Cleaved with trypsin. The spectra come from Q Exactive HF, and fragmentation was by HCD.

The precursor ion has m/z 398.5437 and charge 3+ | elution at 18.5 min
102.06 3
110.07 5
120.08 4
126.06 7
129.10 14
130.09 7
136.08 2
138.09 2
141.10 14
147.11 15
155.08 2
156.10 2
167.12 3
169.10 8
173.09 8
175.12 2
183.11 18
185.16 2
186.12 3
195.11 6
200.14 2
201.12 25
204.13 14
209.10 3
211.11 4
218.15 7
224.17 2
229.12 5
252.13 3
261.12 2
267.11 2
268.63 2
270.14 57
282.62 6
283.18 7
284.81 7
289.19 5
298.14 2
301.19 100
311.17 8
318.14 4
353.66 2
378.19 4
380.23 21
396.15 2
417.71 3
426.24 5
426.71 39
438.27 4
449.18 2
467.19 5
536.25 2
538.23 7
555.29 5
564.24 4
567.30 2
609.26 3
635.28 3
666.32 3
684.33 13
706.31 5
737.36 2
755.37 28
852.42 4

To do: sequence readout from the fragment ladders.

A neutral mass of 1192.609 Da follows from the precursor at m/z 398.5437 with charge 3+.

The y ions, taken from the C-terminus, build up from water plus a proton (19.018):
y1 147.11: +128.09 = K
y2 218.15: +71.04 = A
y3 289.19: +71.04 = A
y4 426.24: +137.05 = H
y5 555.29: +129.05 = E
y6 684.33: +129.04 = E
y7 755.37: +71.04 = A
y8 852.42: +97.05 = P
Interval from the last y ion to the full peptide (MH+): 341.20 = an open gap

Combined: [341.20 Da]PAEEHAAK. These steps give only the mass of each gap.

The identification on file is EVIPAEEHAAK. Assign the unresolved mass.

EVI accounts for the 341.20 gap (calc. 341.195).
Peptide mass: 1192.609 Da (calculated).

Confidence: 99%
Peak assignments: 147.11 (y1) | 218.15 (y2) | 289.19 (y3) | 426.24 (y4) | 555.29 (y5) | 684.33 (y6) | 755.37 (y7) | 378.19 (y7²⁺) | 852.42 (y8) | 426.71 (y8²⁺) | 284.81 (y8³⁺) | 229.12 (b2) | 129.10 (y1-H2O) | 130.09 (y1-NH3) | 200.14 (y2-H2O) | 666.32 (y6-H2O) | 737.36 (y7-H2O) | 417.71 (y8-H2O²⁺) | 211.11 (b2-H2O) | 102.06 (a1) | 201.12 (a2) | 298.14 (int. PAE) | 396.15 (int. EEH) | 467.19 (int. AEEH) | 564.24 (int. PAEEH) | 635.28 (int. PAEEHA) | 110.07 (imm H)